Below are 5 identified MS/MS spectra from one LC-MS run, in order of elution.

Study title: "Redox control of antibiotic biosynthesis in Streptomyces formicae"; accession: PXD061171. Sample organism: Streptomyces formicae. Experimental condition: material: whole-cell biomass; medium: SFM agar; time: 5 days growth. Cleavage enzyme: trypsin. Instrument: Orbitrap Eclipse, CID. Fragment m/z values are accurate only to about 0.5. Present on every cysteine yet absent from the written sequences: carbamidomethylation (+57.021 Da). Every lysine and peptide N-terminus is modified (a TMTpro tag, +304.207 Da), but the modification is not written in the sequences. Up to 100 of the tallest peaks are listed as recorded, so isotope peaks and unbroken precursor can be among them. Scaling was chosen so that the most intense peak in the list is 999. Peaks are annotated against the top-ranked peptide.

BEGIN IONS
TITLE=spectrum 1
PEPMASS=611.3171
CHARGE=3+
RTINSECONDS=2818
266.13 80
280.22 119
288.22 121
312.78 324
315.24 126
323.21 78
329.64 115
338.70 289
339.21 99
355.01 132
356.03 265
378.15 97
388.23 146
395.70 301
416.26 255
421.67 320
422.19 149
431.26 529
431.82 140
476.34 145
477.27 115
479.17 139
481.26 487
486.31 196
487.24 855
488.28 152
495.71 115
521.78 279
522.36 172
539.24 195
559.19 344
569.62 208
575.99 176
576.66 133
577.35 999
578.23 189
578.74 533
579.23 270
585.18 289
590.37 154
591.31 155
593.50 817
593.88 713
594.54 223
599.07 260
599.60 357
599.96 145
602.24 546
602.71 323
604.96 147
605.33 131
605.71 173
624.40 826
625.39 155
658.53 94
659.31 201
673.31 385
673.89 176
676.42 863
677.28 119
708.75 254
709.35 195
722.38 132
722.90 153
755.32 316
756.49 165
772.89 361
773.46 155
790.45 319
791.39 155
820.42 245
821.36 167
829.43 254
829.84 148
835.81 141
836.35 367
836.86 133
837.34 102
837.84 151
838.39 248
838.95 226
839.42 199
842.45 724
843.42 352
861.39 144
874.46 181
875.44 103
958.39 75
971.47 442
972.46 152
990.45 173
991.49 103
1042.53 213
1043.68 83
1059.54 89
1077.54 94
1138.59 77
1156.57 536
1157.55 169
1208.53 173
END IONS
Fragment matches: 577.35 (b3); 676.42 (b4); 487.24 (y4); 624.40 (y5); 842.45 (y7); 1156.57 (y10); 578.74 (y10²⁺); 971.47 (y8); 673.31 (b10²⁺); 772.89 (b12²⁺); 843.42 (y7 iso1); 312.78 (y5²⁺); 421.67 (y7²⁺); 790.45 (b5); 755.32 (y6); 521.78 (y9²⁺); 416.26 (y3); 829.43 (b13²⁺); 1042.53 (y9); 486.31 (y8²⁺); 539.24 (b8²⁺); 578.23 (b3 iso1); 1208.53 (b9); 990.45 (b7); 1157.55 (y10 iso1); 756.49 (y6 iso1); 625.39 (y5 iso1); 791.39 (b5 iso1); 488.28 (y4 iso1); 972.46 (y8 iso1); 604.96 (b9²⁺); 476.34 (b2); 288.22 (y2); 677.28 (b4 iso1); 495.71 (b7²⁺); 991.49 (b7 iso1); 1077.54 (b8); 1059.54 (b8-H2O); 1043.68 (y9 iso1); 1138.59 (y10-H2O)
Proposed sequence: GNTVNAESMHAQLR (almost certain)
Share of listed intensity explained: 48% | Cleavages seen: 12 of 13 | Order taken from the database: G1-N2

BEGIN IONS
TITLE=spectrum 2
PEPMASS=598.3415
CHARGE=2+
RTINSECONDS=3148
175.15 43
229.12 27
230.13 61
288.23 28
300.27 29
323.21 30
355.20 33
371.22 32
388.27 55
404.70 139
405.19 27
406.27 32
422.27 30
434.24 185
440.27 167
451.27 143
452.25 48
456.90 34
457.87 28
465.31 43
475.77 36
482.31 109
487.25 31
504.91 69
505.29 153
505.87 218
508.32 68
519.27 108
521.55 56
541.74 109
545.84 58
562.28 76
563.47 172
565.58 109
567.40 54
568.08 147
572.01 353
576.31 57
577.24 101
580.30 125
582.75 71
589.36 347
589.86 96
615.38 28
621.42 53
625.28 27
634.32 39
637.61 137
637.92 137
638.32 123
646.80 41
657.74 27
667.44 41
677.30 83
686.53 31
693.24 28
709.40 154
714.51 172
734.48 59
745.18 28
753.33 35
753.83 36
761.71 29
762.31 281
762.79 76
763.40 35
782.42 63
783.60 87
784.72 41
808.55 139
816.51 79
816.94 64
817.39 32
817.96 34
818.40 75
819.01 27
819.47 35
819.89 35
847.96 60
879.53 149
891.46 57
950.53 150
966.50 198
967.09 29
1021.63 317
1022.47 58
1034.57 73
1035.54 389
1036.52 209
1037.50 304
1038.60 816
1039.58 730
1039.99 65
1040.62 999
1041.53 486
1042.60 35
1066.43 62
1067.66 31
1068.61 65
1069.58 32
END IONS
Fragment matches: 589.36 (prec-H2O²⁺); 1021.63 (b7); 762.31 (y7); 434.24 (b1); 709.40 (b3); 950.53 (b6); 879.53 (b5); 808.55 (b4); 562.28 (b2); 1022.47 (b7 iso1); 388.27 (y4); 175.15 (y1); 634.32 (y6); 406.27 (a1); 371.22 (y4-NH3); 487.25 (y5); 300.27 (y3-NH3); 229.12 (y2-NH3)
Proposed sequence: EQFVAAAR (highly likely)
Share of listed intensity explained: 18% | Cleavages seen: 7 of 7 | Order taken from the database: none

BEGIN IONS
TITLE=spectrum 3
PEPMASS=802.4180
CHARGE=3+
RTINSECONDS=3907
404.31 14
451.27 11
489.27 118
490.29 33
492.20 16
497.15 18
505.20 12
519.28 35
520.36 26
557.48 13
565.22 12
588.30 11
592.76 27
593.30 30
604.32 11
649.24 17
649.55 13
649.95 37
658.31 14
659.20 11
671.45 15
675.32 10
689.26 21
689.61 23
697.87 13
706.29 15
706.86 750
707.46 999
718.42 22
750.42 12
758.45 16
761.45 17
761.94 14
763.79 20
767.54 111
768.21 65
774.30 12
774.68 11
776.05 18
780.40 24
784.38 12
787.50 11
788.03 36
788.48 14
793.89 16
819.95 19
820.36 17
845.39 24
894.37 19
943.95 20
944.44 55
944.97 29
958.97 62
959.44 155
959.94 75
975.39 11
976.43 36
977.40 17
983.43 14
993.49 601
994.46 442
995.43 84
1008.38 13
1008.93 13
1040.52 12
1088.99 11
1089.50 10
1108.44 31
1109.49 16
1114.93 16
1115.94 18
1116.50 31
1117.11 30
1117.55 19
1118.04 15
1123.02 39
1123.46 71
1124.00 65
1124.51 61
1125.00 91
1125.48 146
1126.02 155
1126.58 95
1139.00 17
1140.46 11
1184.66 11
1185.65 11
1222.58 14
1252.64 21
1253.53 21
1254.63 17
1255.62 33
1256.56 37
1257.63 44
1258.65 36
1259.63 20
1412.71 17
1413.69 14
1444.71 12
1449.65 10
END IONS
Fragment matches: 706.86 (b12²⁺); 993.49 (y8); 994.46 (y8 iso1); 959.44 (b16²⁺); 489.27 (y4); 767.54 (y6); 976.43 (y8-NH3); 519.28 (b2); 490.29 (y4 iso1); 1108.44 (y9); 943.95 (y18²⁺); 977.40 (y8-NH3 iso1); 1109.49 (y9 iso1)
Proposed sequence: VDRPGGGGLAIDPEYDVTNR (almost certain)
Share of listed intensity explained: 41% | Cleavages seen: 5 of 19 | Order taken from the database: V1-D2, R3-I11, P13-E14, Y15-D16, V17-R20

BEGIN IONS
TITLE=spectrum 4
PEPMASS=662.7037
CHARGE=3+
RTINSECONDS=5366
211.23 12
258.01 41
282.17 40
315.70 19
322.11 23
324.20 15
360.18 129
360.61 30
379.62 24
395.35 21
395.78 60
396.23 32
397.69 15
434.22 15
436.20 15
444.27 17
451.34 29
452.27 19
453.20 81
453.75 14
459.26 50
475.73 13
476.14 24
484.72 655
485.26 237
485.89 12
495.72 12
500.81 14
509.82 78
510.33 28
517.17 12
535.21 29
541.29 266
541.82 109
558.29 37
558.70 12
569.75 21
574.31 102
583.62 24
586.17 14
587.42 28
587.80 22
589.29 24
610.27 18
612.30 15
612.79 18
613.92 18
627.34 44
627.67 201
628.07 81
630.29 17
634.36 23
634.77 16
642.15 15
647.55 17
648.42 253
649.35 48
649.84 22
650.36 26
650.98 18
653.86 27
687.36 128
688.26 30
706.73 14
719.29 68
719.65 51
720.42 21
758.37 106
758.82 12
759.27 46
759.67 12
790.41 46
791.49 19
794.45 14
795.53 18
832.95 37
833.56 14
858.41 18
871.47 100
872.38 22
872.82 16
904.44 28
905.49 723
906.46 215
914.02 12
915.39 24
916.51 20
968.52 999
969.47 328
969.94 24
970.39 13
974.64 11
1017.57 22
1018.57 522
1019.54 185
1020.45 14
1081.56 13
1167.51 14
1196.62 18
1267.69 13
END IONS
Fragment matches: 968.52 (y8); 905.49 (b6); 484.72 (y8²⁺); 1018.57 (b7); 969.47 (y8 iso1); 541.29 (y9²⁺); 648.42 (b3); 1019.54 (b7 iso1); 360.18 (b4²⁺); 687.36 (y5); 758.37 (y6); 574.31 (y4); 871.47 (y7); 453.20 (b6²⁺); 509.82 (b7²⁺); 719.29 (b4); 459.26 (y3); 649.35 (b3 iso1); 790.41 (b5); 832.95 (b13²⁺); 558.29 (b8²⁺); 688.26 (y5 iso1); 535.21 (b2); 634.36 (y11²⁺); 322.11 (y2); 872.38 (y7 iso1); 791.49 (b5 iso1)
Proposed sequence: ETLAADIPLAIDHFR (almost certain)
Share of listed intensity explained: 69% | Cleavages seen: 12 of 14 | Order taken from the database: E1-T2, F14-R15

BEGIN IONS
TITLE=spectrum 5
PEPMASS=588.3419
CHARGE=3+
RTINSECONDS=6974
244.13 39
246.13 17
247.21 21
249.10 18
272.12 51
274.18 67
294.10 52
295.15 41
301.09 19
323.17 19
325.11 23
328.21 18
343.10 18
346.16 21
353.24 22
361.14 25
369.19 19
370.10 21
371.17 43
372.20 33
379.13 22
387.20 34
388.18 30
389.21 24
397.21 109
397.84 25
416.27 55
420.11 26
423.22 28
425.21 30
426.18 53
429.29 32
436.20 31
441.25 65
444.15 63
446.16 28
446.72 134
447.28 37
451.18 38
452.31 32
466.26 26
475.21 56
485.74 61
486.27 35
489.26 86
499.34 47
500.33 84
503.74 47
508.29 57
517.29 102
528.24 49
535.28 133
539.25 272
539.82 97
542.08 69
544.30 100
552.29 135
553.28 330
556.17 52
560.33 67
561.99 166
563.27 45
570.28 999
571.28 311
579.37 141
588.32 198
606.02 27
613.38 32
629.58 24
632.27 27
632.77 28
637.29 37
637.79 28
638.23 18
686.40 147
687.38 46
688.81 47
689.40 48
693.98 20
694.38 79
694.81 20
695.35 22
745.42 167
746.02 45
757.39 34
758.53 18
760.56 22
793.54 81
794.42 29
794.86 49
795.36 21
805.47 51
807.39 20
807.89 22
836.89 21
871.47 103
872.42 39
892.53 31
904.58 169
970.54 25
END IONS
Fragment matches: 539.25 (b8²⁺); 745.42 (b12²⁺); 686.40 (y6); 446.72 (b6²⁺); 535.28 (y10²⁺); 397.21 (b5²⁺); 871.47 (y8); 500.33 (y4); 793.54 (b5); 694.38 (b4); 274.18 (y2); 687.38 (y6 iso1); 872.42 (y8 iso1); 387.20 (y3); 757.39 (y7); 892.53 (b6); 794.42 (b5 iso1); 970.54 (y9); 758.53 (y7 iso1)
Proposed sequence: FGGQVVNAGEILVR (highly likely)
Share of listed intensity explained: 24% | Cleavages seen: 8 of 13 | Order taken from the database: F1-Q4, G9-E10, V13-R14